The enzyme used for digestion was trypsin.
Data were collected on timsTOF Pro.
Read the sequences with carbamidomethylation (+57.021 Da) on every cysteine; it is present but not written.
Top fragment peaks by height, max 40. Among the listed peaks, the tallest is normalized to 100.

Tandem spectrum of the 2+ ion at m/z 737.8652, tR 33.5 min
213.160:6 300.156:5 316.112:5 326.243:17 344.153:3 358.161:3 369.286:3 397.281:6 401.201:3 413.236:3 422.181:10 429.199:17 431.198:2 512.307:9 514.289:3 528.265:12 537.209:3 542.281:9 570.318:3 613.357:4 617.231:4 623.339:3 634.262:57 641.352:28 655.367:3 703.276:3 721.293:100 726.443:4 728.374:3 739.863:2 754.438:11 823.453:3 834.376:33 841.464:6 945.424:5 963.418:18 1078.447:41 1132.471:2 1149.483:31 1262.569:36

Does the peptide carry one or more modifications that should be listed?
No reportable modification.

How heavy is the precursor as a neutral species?
1473.716 Da [(m/z − 1.00728) × 2].

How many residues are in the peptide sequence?
Number of residues: 13.

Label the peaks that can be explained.
422.181 is y3, 537.209 is y4, 634.262 is y5, 721.293 is y6, 834.376 is y7, 963.418 is y8, 1078.447 is y9, 1149.483 is y10, 1262.569 is y11, 213.160 is b2, 326.243 is b3, 397.281 is b4, 512.307 is b5, 641.352 is b6, 754.438 is b7, 841.464 is b8, 617.231 is y5-NH3, 703.276 is y6-H2O, 623.339 is b6-H2O, 823.453 is b8-H2O, 369.286 is a4, 613.357 is a6, 726.443 is a7, 300.156 is LAD internal, 316.112 is ADE internal, 358.161 is DEI internal, 429.199 is LADE internal

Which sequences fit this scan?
{"VILADEISPDSCR": "99%"}